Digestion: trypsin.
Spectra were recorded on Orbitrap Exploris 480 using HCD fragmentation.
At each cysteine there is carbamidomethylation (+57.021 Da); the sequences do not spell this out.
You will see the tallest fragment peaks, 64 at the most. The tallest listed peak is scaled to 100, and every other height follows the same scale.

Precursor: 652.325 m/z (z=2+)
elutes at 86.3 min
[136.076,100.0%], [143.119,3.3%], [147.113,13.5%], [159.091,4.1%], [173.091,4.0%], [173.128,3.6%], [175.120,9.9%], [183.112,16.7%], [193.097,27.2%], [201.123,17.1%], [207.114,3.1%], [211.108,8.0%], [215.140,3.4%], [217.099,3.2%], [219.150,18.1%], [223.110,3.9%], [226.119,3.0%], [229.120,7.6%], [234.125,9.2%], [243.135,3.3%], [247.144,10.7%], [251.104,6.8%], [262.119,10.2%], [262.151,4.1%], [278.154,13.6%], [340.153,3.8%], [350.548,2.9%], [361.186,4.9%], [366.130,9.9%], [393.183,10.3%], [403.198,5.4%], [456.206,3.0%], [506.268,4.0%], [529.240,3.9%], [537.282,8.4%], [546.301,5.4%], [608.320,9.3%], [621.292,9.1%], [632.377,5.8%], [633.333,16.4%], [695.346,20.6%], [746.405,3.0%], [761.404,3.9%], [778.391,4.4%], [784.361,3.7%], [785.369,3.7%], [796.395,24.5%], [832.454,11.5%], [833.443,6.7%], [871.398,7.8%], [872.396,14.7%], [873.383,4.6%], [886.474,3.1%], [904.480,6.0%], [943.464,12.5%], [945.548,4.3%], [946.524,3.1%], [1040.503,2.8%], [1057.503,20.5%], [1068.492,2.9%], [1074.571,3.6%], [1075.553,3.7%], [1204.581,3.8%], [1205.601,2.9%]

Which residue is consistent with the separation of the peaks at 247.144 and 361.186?
The match is asparagine (N): gap 114.042, residue mass 114.043.

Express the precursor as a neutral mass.
Neutral mass = 2 × (m/z − 1.00728) = 1302.635 Da.

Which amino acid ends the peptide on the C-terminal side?
That is arginine (R).

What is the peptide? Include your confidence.
VFNFTSAGSFAR
Est. probability: 99%

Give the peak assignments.
175.120 → y1
219.150 → a2
247.144 → b2
361.186 → b3
537.282 → y5
608.320 → y6
695.346 → y7
778.391 → y8-H2O
796.395 → y8
943.464 → y9
1040.503 → b10-H2O
1057.503 → y10
1204.581 → y11

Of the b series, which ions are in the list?
b2 and b3.

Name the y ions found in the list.
y1, y5, y6, y7, y8, y9, y10 and y11.

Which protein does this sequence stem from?
Oxidoreductase (Rmet_5883, Q1LAT4), residues 165 to 176.